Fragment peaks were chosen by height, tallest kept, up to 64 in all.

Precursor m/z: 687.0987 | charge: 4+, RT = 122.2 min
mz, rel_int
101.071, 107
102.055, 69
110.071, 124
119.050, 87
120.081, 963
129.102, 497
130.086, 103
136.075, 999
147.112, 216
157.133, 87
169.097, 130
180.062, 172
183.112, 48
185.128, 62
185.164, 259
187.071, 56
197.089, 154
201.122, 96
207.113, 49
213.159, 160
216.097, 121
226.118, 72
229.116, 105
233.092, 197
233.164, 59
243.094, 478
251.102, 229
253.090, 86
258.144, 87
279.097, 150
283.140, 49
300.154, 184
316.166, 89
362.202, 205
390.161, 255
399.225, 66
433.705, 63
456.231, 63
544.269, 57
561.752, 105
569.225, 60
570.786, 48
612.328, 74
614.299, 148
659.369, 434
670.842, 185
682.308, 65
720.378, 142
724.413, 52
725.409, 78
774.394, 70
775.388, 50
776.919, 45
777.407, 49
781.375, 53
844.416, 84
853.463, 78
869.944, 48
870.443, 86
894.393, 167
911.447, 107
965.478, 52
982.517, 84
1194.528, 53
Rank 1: YDGDKPAFIDALVLSTQHDPSISQK 99%
PTMs: none
Formula: C122H189N31O41
Backbone bonds with an ion: 14 of 24
Precursor neutral mass: 2744.366 Da
Stretches of unproven order: Y1-D2, G3-F8, T16-Q17, P20-I22, S23-Q24
Marked peaks: immonium Q (101.071), immonium H (110.071), immonium F (120.081), y1-18 (129.102), y1-17 (130.086), immonium Y (136.075), y1 (147.112), internal AL-28 (157.133), internal PA (169.097), internal LS-18 (183.112), internal AL (185.128), internal LV-28 (185.164), internal DA (187.071), internal LS (201.122), internal LV (213.159), internal SQ (216.097), internal ID (229.116), a2 (251.102), internal HD (253.090), y2-17 (258.144), b2 (279.097), internal IDA (300.154), internal PAF (316.166), y3 (362.202), internal DALV (399.225), y8^2+ (456.231), b10^2+ (561.752), y10^2+ (570.786), y11^2+ (614.299), y6 (659.369), y12^2+ (670.842), y13^2+ (720.378), y7 (774.394), y14^2+ (776.919), y16^2+ (869.944), y16^2+ isotope (870.443), b8 (894.393), y8 (911.447)

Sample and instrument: Proteins were proteolysed with trypsin. Peptides were fragmented with HCD and the spectra were recorded on Q Exactive.